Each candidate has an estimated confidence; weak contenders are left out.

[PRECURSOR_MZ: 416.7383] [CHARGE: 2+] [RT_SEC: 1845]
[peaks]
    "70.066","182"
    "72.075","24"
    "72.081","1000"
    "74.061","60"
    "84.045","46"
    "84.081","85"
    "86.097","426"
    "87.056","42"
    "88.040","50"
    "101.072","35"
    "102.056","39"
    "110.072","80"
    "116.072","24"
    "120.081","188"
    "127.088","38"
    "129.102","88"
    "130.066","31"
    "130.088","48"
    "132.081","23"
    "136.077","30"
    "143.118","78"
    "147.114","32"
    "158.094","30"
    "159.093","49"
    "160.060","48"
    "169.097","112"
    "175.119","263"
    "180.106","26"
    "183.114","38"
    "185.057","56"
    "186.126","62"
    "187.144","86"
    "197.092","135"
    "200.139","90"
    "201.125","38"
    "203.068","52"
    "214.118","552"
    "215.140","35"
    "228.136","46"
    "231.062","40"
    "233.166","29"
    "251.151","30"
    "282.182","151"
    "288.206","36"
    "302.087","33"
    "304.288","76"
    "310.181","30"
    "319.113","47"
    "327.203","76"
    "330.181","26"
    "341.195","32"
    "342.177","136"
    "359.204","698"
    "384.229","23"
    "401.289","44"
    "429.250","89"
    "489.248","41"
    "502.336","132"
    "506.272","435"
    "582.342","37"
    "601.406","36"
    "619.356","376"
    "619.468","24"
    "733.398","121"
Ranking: {"VNLFPSR": "near certain"}
Modifications: none
Monoisotopic mass: 831.4603 Da
Precursor mass error: +2.1 ppm
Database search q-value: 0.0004
Organism: Toxoplasma gondii
Observed mass: 831.462 Da
Matched peaks:
72.081: imm(V)
359.204: y3
214.118: b2
506.272: y4
86.097: imm(L/I)
619.356: y5
175.119: y1
120.081: imm(F)
70.066: imm(P)
342.177: y3-17
197.092: b2-17
733.398: y6
200.139: int(NL-28)
327.203: b3
186.126: a2
228.136: int(NL)
87.056: imm(N)
489.248: y4-17
341.195: y3-18
158.094: y1-17
310.181: y5^2

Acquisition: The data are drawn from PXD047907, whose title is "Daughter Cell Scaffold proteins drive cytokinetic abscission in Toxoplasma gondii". The sample was taken from Toxoplasma gondii GT1. The sample: material: tachyzoites. Proteins were cut into peptides with trypsin. The spectra were recorded on Q Exactive.